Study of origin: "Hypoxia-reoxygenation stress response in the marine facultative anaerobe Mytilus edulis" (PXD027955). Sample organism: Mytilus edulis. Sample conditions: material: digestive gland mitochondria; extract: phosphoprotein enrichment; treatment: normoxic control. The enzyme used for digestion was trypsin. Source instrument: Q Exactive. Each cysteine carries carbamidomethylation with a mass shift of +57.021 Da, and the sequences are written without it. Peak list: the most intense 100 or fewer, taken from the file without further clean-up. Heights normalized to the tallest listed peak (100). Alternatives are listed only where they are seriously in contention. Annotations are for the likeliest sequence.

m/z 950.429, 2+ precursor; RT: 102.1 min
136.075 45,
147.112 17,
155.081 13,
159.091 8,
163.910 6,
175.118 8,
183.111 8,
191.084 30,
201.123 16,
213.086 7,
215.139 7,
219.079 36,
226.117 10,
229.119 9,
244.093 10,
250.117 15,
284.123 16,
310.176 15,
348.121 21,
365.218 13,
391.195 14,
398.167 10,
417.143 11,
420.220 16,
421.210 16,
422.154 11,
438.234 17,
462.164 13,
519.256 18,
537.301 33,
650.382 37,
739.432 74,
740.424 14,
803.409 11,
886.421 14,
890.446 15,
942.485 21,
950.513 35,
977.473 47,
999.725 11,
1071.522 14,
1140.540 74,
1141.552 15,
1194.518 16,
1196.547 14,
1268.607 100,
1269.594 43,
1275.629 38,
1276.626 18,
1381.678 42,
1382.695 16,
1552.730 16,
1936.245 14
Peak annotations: 136.075 -> imm Y, 147.112 -> y1, 155.081 -> b2-CH4SO, 191.084 -> a2, 219.079 -> b2, 284.123 -> b3-CH4SO, 310.176 -> y2, 348.121 -> b3, 391.195 -> internal VQY, 398.167 -> b4-CH4SO, 420.220 -> y3-H2O, 421.210 -> y3-NH3, 422.154 -> internal EYE, 438.234 -> y3, 462.164 -> b4, 537.301 -> y4, 650.382 -> y5, 942.485 -> y7, 1071.522 -> y8, 1275.629 -> y10, 1276.626 -> y10 isotope, 1552.730 -> y12
Candidate sequences: {"M[+15.9949]AENYGFEYELVQYK": 0.99}
Molecular formula: C87H122N18O28S | Monoisotopic mass: 1898.8397 Da | Matched intensity: 40% | Cleavages seen: 11 of 14 | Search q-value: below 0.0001 | Neutral mass: 1898.843 Da